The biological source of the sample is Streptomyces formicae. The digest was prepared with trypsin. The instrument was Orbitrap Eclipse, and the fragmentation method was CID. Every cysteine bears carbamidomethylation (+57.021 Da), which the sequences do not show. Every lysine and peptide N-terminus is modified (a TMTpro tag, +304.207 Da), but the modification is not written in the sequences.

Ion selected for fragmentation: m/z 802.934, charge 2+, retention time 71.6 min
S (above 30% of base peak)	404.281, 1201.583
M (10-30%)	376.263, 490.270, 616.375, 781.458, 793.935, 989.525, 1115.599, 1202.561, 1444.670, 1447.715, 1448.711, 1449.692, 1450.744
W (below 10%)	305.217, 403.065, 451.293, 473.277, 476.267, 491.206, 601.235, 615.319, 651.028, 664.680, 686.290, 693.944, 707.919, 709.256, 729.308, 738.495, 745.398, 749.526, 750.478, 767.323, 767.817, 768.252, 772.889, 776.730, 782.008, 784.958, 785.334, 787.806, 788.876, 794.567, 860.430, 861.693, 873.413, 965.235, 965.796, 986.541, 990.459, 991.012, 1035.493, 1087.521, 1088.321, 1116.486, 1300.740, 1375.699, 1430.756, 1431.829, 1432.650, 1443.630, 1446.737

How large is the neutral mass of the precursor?
Computed: 1603.853 Da. Method: (m/z − 1.00728) × 2.

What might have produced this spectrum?
VPDEGALEPAFR
Confidence: high

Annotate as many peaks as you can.
490.270	y4
860.430	y8
989.525	y9
1201.583	y11
404.281	b1
616.375	b3
745.398	b4
986.541	b7
1115.599	b8
1430.756	b11
1087.521	y10-NH3
793.935	precursor-H2O^2
305.217	tag ion

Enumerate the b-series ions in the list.
b1, b3, b4, b7, b8 and b11.

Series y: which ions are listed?
y4, y8, y9 and y11.

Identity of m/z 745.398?
The ion b4 accounts for m/z 745.398: the first 4 residues (VPDE), charge 1+.